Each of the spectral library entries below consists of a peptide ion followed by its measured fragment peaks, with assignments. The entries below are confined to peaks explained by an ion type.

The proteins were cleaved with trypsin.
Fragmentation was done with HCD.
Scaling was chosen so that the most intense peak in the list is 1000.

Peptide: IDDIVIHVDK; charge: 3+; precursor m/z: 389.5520
110.0719;820 [immonium H]
129.1028;802 [y1-H2O]
130.0869;464 [y1-NH3]
147.1134;1000 [y1]
201.1244;420 [a2]
229.1193;168 [b2]
262.1405;107 [y2]
344.1466;118 [b3]
350.2202;386 [int(VIH)]
361.2098;164 [y3]
498.2701;261 [y4]
611.3494;258 [y5]
710.4218;340 [y6]
Confidence: confident

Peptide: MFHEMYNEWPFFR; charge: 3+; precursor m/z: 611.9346
110.0718;115 [immonium H]
120.0815;661 [immonium F]
136.0764;1000 [immonium Y]
158.0933;94 [y1-NH3]
159.0921;594 [immonium W]
175.1199;250 [y1]
283.6594;74 [y4 2+]
469.2597;86 [y3]
545.2198;69 [b4]
566.3115;537 [y4]
676.2561;58 [b5]
752.3882;78 [y5]
Confidence: confident